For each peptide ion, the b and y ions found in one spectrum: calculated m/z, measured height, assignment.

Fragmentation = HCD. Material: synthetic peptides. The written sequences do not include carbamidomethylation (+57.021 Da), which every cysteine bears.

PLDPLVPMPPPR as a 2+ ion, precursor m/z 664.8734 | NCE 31
175.119(3) "y1"
211.144(27) "b2"
326.171(55) "b3"
347.689(2) "y6^2+"
369.224(2) "y3"
423.224(5) "b4"
466.277(13) "y4"
536.308(12) "b5"
597.318(3) "y5"
635.376(12) "b6"
694.370(100) "y6"
793.439(12) "y7"
906.523(5) "y8"
1003.576(54) "y9"
1231.687(4) "y11"

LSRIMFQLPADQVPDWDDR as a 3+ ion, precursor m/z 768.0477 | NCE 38
175.119(53) "y1"
201.123(10) "b2"
290.146(65) "y2"
357.224(7) "b3"
402.170(9) "y6^2+"
405.173(8) "y3"
470.309(3) "b4"
591.252(62) "y4"
601.349(15) "b5"
706.279(11) "y5"
748.417(16) "b6"
803.332(100) "y6"
876.476(54) "b7"
902.400(13) "y7"
989.560(54) "b8"
1030.459(3) "y8"
1145.486(3) "y9"
1216.523(3) "y10"
1272.677(22) "b11"
1313.576(12) "y11"
1400.735(3) "b12"

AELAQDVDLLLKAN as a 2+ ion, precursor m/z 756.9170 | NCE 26
201.087(80) "b2"
314.171(100) "b3"
332.193(80) "y3"
385.208(53) "b4"
445.277(44) "y4"
513.267(27) "b5"
558.361(38) "y5"
656.877(22) "y12^2+"
690.890(27) "b13^2+"
786.472(51) "y7"
885.540(20) "y8"
955.473(18) "b9"
1000.567(47) "y9"
1068.557(40) "b10"
1128.626(51) "y10"
1181.641(36) "b11"
1199.663(53) "y11"
1312.747(16) "y12"

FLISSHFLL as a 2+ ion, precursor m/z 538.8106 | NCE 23
132.102(10) "y1"
245.186(4) "y2"
261.160(69) "b2"
374.244(8) "b3"
408.734(10) "y7^2+"
416.721(8) "b7^2+"
461.276(2) "b4"
465.276(2) "y8^2+"
473.263(9) "b8^2+"
529.313(3) "y4"
616.345(6) "y5"
685.367(17) "b6"
703.377(40) "y6"
816.461(100) "y7"
832.435(14) "b7"
929.545(9) "y8"
945.519(15) "b8"

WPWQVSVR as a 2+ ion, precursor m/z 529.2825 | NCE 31
175.119(11) "y1"
274.187(3) "y2"
284.139(22) "b2"
361.219(24) "y3"
387.716(5) "y6^2+"
436.243(100) "y7^2+"
460.288(42) "y4"
470.219(6) "b3"
588.346(89) "y5"
598.277(1) "b4"
774.426(62) "y6"
871.478(63) "y7"

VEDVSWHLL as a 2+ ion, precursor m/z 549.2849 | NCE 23
132.102(1) "y1"
229.118(54) "b2"
245.186(3) "y2"
344.145(26) "b3"
382.245(10) "y3"
427.196(3) "b7^2+"
443.214(8) "b4"
483.738(5) "b8^2+"
499.751(4) "y8^2+"
530.246(2) "b5"
568.324(10) "y4"
655.356(40) "y5"
754.425(15) "y6"
853.384(3) "b7"
869.452(100) "y7"
966.468(2) "b8"
998.494(24) "y8"